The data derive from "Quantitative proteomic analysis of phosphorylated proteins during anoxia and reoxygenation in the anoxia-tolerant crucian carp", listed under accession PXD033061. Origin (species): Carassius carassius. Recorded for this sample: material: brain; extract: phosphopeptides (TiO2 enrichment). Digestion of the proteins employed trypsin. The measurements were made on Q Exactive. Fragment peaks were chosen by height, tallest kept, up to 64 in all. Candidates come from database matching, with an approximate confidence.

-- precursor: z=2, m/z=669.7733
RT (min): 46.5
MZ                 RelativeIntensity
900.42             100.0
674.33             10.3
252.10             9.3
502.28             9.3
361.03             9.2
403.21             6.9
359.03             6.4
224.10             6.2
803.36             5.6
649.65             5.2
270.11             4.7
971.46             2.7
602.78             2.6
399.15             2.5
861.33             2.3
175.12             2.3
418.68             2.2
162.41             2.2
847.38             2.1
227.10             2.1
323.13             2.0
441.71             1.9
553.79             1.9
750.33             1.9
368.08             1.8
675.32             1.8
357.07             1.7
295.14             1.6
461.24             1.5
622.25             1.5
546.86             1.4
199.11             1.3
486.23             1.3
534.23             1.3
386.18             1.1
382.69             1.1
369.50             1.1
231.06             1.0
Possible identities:
- ES(+79.97)AAPEGDVPMR (99%)
Modifications: phosphorylation on S2
Elemental formula: C51H84N15O23PS
Theoretical neutral mass: 1337.5323 Da
Explained intensity: 70%
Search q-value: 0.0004
From protein: Dihydropyrimidinase-related protein 5 (dpysl5b, A0A6P6NTF4)
Position in protein: 506-517
Neutral mass: 1337.532 Da
Residues the ladder does not order: E1-A3, G7-D8, P10-M11
Annotation:
175.12,y1
199.11,internal PE-CO
227.10,internal PE
270.11,b3-H3PO4
368.08,b3
386.18,y3-NH3
399.15,internal PEGD
403.21,y3
441.71,y8-H2O 2+
486.23,y9 2+
502.28,y4
674.33,y6
803.36,y7
900.42,y8
971.46,y9